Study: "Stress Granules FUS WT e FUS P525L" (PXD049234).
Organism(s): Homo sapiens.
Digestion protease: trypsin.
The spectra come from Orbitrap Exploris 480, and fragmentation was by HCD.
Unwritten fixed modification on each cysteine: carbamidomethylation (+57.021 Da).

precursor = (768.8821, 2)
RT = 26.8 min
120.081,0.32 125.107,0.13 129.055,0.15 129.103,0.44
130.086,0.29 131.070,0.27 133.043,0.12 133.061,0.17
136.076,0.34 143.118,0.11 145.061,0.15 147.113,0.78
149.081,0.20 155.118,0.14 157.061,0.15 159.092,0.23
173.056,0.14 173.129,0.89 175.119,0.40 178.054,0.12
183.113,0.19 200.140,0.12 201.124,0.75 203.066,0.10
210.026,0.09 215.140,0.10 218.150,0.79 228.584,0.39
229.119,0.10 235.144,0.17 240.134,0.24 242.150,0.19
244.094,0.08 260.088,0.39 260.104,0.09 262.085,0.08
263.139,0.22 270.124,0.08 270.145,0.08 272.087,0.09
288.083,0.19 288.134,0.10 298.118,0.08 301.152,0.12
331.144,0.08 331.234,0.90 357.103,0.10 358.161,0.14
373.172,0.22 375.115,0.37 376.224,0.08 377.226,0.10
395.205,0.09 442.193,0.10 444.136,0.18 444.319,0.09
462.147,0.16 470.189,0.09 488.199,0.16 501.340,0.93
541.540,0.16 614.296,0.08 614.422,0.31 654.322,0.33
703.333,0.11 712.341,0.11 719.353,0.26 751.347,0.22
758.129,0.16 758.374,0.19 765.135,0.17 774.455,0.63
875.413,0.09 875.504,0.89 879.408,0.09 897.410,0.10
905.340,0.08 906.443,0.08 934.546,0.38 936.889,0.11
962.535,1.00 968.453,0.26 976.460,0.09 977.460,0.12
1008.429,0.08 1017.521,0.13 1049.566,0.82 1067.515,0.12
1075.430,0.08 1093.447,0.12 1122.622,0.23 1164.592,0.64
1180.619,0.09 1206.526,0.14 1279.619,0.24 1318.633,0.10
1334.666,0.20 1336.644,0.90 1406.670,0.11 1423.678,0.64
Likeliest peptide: LSGDDSSTCIGILAK
Confidence: almost certain
PTMs: only the fixed ones | Molecular formula: C63H109N17O25S | Calculated monoisotopic mass: 1535.7501 Da | Precursor error: -0.3 ppm | Share of listed intensity explained: 62% | Bonds covered: 14 of 14 | Precursor neutral mass: 1535.750 Da | Order taken from the database: none
Peak assignments: 129.103 y1-H2O, 130.086 y1-NH3, 133.043 immonium C(cam), 145.061 int. SG, 147.113 y1, 173.056 int. GD, 173.129 a2, 183.113 b2-H2O, 200.140 y2-H2O, 201.124 b2, 203.066 int. DS, 218.150 y2, 240.134 b3-H2O, 260.088 int. SGD, 262.085 int. TC, 288.083 int. GDD, 331.144 int. CIG, 331.234 y3, 373.172 b4, 375.115 int. SGDD, 444.319 y4, 470.189 b5-H2O, 488.199 b5, 501.340 y5, 614.422 y6, 703.333 y14-H2O²⁺, 712.341 y14²⁺, 774.455 y7, 875.504 y8, 905.340 b9-H2O, 962.535 y9, 1049.566 y10, 1075.430 b11-H2O, 1093.447 b11, 1164.592 y11, 1206.526 b12, 1279.619 y12, 1318.633 y13-H2O, 1336.644 y13, 1423.678 y14